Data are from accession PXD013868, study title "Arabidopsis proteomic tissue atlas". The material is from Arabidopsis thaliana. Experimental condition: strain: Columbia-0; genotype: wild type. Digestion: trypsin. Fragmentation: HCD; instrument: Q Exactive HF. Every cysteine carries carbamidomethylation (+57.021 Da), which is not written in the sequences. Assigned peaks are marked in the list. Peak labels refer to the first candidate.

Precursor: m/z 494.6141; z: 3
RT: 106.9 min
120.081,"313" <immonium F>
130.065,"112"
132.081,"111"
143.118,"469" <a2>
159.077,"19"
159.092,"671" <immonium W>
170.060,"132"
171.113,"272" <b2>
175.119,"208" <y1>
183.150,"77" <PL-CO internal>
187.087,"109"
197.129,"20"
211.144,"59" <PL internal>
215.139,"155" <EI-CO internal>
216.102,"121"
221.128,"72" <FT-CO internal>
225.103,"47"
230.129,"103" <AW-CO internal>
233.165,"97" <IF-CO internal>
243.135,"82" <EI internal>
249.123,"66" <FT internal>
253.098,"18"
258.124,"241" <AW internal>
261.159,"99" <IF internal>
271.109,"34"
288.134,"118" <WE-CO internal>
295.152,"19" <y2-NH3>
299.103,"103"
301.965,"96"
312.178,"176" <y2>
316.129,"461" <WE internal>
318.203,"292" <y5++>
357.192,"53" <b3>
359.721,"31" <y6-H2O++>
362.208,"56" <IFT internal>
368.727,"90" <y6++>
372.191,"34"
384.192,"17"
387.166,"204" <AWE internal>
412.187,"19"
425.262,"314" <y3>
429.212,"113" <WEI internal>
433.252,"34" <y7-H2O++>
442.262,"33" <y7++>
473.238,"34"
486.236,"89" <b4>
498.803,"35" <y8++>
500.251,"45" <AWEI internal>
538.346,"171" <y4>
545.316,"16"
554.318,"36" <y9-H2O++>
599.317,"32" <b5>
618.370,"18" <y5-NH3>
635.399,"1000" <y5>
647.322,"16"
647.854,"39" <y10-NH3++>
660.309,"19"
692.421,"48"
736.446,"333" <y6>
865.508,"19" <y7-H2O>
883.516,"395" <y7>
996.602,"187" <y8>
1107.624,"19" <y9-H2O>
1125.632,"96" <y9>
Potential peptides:
  VAWEIFTPLLHR (0.99)
Elemental formula: C72H108N18O16
Precursor error: +0.9 ppm
Precursor neutral mass: 1480.820 Da
Residues whose order the peaks leave open: V1-A2